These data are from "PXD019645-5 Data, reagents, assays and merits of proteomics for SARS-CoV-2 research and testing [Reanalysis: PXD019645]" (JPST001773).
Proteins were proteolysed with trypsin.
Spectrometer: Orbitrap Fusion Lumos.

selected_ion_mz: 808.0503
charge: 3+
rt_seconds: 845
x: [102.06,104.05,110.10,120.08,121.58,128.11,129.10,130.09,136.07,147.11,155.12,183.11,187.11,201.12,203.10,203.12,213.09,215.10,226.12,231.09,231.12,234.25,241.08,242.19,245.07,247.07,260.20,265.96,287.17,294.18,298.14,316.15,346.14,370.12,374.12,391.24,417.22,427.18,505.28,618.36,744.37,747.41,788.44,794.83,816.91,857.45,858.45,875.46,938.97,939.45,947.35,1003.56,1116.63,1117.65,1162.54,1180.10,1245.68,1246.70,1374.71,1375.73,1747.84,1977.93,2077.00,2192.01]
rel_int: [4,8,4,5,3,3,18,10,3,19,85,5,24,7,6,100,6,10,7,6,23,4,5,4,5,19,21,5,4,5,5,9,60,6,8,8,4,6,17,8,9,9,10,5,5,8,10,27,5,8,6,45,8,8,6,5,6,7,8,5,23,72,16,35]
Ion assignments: 102.06 (Imm-E), 104.05 (Imm-M), 129.10 (y1-H2O), 130.09 (y1-NH3), 147.11 (y1), 187.11 (int DV-CO), 201.12 (int VT), 203.12 (a2), 215.10 (int DV), 231.12 (b2), 242.19 (y2-H2O), 245.07 (int ED), 247.07 (int MD), 260.20 (y2), 298.14 (int DVT-H2O), 316.15 (int DVT), 346.14 (b3), 374.12 (int EDE), 391.24 (y3), 505.28 (y4), 618.36 (y5), 747.41 (y6), 816.91 (y13^2), 857.45 (y7-H2O), 858.45 (y7-NH3), 875.46 (y7), 1003.56 (y8), 1116.63 (y9), 1245.68 (y10), 1374.71 (y11), 1747.84 (y14), 1977.93 (y16), 2077.00 (y17), 2192.01 (y18)
ID: VMDVTEDEEEEIKQEINMLK, firm
Elemental formula: C101H168N24O40S2 | Error: -0.0 ppm | Share of listed intensity explained: 73% | Backbone bonds with an ion: 16 of 19 | Precursor neutral mass: 2421.129 Da | Order taken from the database: V1-M2, T5-E6